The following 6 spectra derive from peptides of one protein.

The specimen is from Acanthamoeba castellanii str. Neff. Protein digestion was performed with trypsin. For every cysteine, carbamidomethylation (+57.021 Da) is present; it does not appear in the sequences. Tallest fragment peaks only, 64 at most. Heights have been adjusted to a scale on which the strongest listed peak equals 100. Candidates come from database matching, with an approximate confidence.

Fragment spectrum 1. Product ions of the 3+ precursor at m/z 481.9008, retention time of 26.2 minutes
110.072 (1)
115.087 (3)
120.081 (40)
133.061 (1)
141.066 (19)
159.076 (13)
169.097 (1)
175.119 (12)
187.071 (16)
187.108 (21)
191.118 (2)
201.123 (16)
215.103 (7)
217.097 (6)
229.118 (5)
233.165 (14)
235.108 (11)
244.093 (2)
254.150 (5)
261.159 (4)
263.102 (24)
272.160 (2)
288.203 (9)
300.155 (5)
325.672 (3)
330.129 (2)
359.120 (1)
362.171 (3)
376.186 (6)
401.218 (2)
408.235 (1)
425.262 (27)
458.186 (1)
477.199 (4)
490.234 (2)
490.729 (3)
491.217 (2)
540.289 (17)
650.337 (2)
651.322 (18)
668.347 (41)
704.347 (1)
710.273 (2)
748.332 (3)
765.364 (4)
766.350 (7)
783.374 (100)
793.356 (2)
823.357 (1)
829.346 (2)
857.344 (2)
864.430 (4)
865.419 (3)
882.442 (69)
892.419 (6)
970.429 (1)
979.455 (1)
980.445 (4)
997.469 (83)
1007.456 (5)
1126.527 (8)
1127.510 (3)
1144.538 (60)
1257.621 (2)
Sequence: ADIFDVDQDHLR
Conf.: 0.99
Alternatives: nothing close
Ion assignments: [(110.07, "Imm-H"), (120.08, "Imm-F"), (159.08, "a2"), (175.12, "y1"), (187.07, "b2"), (187.11, "int. DV-CO"), (201.12, "int. DI-CO"), (215.10, "int. DV"), (229.12, "int. DI"), (233.17, "int. IF-CO"), (235.11, "int. FD-CO"), (244.09, "int. DQ"), (261.16, "int. IF"), (263.10, "int. FD"), (272.16, "a3"), (288.20, "y2"), (300.16, "b3"), (325.67, "y5-H2O^2"), (330.13, "int. DVD"), (359.12, "int. DQD"), (362.17, "int. FDV"), (376.19, "int. DIF"), (408.24, "y3-NH3"), (425.26, "y3"), (458.19, "int. DVDQ"), (477.20, "int. FDVD"), (490.23, "y8-H2O^2"), (490.73, "y8-NH3^2"), (540.29, "y4"), (650.34, "y5-H2O"), (651.32, "y5-NH3"), (668.35, "y5"), (765.36, "y6-H2O"), (766.35, "y6-NH3"), (783.37, "y6"), (864.43, "y7-H2O"), (865.42, "y7-NH3"), (882.44, "y7"), (979.46, "y8-H2O"), (980.45, "y8-NH3"), (997.47, "y8"), (1126.53, "y9-H2O"), (1127.51, "y9-NH3"), (1144.54, "y9"), (1257.62, "y10")]

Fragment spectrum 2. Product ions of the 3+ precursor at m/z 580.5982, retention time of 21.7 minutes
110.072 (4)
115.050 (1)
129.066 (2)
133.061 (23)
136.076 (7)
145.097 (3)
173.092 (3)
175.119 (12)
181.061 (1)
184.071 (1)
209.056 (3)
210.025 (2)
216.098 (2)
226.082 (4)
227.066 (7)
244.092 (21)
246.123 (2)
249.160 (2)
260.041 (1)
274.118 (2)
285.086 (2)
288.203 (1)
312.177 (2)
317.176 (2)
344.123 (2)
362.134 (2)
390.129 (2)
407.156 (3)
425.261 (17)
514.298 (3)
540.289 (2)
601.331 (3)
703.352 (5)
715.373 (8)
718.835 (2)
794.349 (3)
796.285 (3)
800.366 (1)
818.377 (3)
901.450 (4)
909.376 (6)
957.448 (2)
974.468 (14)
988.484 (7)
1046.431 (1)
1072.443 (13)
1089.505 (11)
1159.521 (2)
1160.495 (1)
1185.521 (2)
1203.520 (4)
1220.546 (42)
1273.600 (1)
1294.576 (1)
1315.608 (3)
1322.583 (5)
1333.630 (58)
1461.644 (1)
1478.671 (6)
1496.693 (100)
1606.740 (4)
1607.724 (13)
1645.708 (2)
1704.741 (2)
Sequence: DQYLMDRDYDLHR
Conf.: 0.99
Alternatives: nothing close
Ion assignments: [(110.07, "Imm-H"), (136.08, "Imm-Y"), (175.12, "y1"), (216.10, "a2"), (226.08, "b2-H2O"), (227.07, "b2-NH3"), (244.09, "b2"), (312.18, "y2"), (390.13, "b3-NH3"), (407.16, "b3"), (425.26, "y3"), (540.29, "y4"), (703.35, "y5"), (800.37, "y6-H2O"), (818.38, "y6"), (957.45, "y7-NH3"), (1089.51, "y8"), (1203.52, "y9-NH3"), (1220.55, "y9"), (1333.63, "y10"), (1478.67, "y11-H2O"), (1496.69, "y11"), (1606.74, "y12-H2O"), (1607.72, "y12-NH3")]

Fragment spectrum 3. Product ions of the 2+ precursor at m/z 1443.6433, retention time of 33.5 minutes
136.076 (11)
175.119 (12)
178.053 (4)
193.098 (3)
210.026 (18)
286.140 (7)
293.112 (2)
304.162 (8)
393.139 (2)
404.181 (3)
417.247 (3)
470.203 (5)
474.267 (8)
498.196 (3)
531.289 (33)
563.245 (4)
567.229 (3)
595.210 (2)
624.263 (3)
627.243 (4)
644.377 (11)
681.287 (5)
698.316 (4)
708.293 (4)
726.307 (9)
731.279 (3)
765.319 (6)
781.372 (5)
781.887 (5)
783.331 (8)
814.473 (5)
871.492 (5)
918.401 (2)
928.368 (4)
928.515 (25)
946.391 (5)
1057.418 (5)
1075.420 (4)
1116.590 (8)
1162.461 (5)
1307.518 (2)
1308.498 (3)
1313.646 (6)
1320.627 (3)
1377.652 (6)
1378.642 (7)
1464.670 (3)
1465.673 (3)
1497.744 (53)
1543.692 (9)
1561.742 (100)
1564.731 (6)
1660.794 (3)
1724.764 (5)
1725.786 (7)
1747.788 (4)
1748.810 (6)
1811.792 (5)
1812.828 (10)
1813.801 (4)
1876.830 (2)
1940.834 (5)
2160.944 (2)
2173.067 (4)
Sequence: DLGYGGYGYESYPSGGM(+15.99)GMGGGLLGGIER
Conf.: 0.95
Alternatives: nothing close
Ion assignments: [(136.08, "Imm-Y"), (175.12, "y1"), (286.14, "b3"), (293.11, "int. YE"), (304.16, "y2"), (417.25, "y3"), (474.27, "y4"), (531.29, "y5"), (563.25, "b6"), (644.38, "y6"), (698.32, "a7"), (708.29, "b7-H2O"), (726.31, "b7"), (765.32, "b8-H2O"), (781.37, "y17^2"), (783.33, "b8"), (814.47, "y8"), (871.49, "y9"), (918.40, "a9"), (928.37, "b9-H2O"), (928.52, "y10"), (946.39, "b9"), (1057.42, "b10-H2O"), (1075.42, "b10"), (1116.59, "y12"), (1162.46, "b11"), (1307.52, "b12-H2O"), (1320.63, "y14"), (1377.65, "y15"), (1464.67, "y16"), (1465.67, "y16+i"), (1497.74, "y17-CH4SO"), (1561.74, "y17"), (2160.94, "y22")]

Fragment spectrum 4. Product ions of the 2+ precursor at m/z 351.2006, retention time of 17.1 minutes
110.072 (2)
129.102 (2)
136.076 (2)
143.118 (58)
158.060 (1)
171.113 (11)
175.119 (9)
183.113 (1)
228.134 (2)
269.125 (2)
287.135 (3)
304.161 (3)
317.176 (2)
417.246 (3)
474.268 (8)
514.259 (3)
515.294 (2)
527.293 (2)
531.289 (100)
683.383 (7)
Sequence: GIGGIER
Conf.: 0.99
Alternatives: nothing close
Ion assignments: [(143.12, "a2"), (171.11, "b2"), (175.12, "y1"), (228.13, "b3"), (287.14, "y2-NH3"), (304.16, "y2"), (417.25, "y3"), (474.27, "y4"), (514.26, "y5-NH3"), (531.29, "y5")]

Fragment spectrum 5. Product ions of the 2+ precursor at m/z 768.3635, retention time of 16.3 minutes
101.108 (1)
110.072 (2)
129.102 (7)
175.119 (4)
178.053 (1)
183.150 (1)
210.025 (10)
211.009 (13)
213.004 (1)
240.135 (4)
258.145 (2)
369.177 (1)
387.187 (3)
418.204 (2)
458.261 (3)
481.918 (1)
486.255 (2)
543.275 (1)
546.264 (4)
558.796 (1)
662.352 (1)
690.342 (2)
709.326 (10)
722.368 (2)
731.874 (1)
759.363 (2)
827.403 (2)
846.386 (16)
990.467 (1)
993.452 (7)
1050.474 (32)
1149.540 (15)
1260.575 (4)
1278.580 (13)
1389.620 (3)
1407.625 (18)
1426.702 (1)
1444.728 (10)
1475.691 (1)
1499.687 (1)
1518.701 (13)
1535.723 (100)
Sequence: KEEVGFHYQNER
Conf.: 0.99
Alternatives: nothing close
Ion assignments: [(101.11, "a1"), (110.07, "Imm-H"), (175.12, "y1"), (240.14, "b2-H2O"), (258.15, "b2"), (369.18, "b3-H2O"), (387.19, "b3"), (418.20, "y3"), (458.26, "a4"), (486.26, "b4"), (543.28, "b5"), (546.26, "y4"), (662.35, "a6"), (690.34, "b6"), (709.33, "y5"), (759.36, "parent-H2O^2"), (827.40, "b7"), (846.39, "y6"), (990.47, "b8"), (993.45, "y7"), (1050.47, "y8"), (1149.54, "y9"), (1260.58, "y10-H2O"), (1278.58, "y10"), (1389.62, "y11-H2O"), (1407.63, "y11"), (1535.72, "parent")]

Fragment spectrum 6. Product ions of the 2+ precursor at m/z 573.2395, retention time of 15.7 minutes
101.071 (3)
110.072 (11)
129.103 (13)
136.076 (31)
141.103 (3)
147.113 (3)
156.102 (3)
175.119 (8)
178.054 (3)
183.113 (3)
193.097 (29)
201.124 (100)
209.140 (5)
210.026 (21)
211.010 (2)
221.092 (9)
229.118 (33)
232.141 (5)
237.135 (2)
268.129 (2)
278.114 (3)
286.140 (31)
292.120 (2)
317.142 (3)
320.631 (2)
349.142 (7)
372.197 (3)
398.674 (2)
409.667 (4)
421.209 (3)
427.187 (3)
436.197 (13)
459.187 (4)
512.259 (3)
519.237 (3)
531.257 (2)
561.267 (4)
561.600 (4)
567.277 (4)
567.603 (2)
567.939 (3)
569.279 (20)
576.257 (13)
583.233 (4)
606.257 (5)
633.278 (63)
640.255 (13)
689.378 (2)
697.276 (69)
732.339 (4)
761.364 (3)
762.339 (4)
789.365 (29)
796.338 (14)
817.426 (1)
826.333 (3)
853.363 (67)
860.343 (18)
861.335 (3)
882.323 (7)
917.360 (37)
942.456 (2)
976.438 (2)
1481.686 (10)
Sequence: DLGYGGM(+15.99)GM(+15.99)GR
Conf.: 0.99
Alternatives: nothing close
Ion assignments: [(136.08, "Imm-Y"), (175.12, "y1"), (193.10, "int. GY-CO"), (201.12, "a2"), (221.09, "int. GY"), (229.12, "b2"), (232.14, "y2"), (268.13, "b3-H2O"), (278.11, "int. GYG"), (286.14, "b3"), (292.12, "y5^2"), (317.14, "y7-CH4SO^2"), (320.63, "y6^2"), (349.14, "y7^2"), (372.20, "y4-CH4SO"), (427.19, "y9-CH4SO^2"), (436.20, "y4"), (459.19, "y9^2"), (519.24, "y5-CH4SO"), (576.26, "y6-CH4SO"), (583.23, "y5"), (633.28, "y7-CH4SO"), (640.26, "y6"), (697.28, "y7"), (796.34, "y8-CH4SO"), (853.36, "y9-CH4SO"), (860.34, "y8"), (917.36, "y9")]

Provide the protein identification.
Hsp20/alpha crystallin superfamily protein (ACA1_209250, L8GZP5).

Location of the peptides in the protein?
DQYLMDRDYDLHR (35-47), DLGYGGMGMGR (158-168), DLGYGGYGYESYPSGGMGMGGGLLGGIER (169-197), GIGGIER (202-208), ADIFDVDQDHLR (273-284), KEEVGFHYQNER (317-328).

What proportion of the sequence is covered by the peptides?
covered=84; length=414 residues; coverage=20%